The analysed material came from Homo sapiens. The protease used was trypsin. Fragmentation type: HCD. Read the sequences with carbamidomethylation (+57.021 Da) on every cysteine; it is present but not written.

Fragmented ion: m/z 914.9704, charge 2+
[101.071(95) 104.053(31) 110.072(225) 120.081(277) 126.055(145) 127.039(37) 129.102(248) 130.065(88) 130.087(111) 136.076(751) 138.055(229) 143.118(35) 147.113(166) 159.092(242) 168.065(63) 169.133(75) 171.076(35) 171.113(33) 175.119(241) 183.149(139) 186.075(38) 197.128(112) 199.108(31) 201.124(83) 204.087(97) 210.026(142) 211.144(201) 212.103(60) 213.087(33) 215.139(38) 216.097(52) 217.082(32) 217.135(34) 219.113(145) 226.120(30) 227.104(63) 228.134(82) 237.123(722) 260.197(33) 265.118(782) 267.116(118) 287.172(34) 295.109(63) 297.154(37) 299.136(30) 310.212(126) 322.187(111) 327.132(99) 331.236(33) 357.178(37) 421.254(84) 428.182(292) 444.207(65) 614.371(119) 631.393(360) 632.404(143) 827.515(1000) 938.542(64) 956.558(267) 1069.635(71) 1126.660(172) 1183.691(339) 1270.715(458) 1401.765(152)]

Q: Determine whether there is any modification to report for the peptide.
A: Yes; deamidation on Q9.

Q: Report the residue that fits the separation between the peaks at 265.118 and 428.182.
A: Peak-to-peak difference 163.064; matches tyrosine (Y), residue mass 163.063.

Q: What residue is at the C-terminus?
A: Arginine, i.e. R.

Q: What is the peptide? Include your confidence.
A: TYYMSGGLQ(deam)PVPIVFR (99%)

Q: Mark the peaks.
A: 175.119 is y1, 322.187 is y2, 421.254 is y3, 631.393 is y5, 827.515 is y7, 956.558 is y8, 1069.635 is y9, 1126.660 is y10, 1183.691 is y11, 1270.715 is y12, 1401.765 is y13, 265.118 is b2, 428.182 is b3, 614.371 is y5-NH3, 237.123 is a2, 143.118 is int GL-CO, 169.133 is int PV-CO, 171.113 is int GL, 183.149 is int PI-CO, 197.128 is int PV, 199.108 is int Q(deam)P-CO, 211.144 is int PI, 227.104 is int Q(deam)P, 228.134 is int GGL, 267.116 is int YM-CO, 295.109 is int YM, 310.212 is int VPI, 327.132 is int YY, 357.178 is int GGLQ(deam), 104.053 is imm(M), 120.081 is imm(F), 136.076 is imm(Y)

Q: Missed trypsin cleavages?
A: There are none.

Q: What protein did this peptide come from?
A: Pyruvate dehydrogenase E1 component subunit beta, mitochondrial (PDHB, P11177), residues 130 to 145.

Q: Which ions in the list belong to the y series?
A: y1, y2, y3, y5, y7, y8, y9, y10, y11, y12 and y13.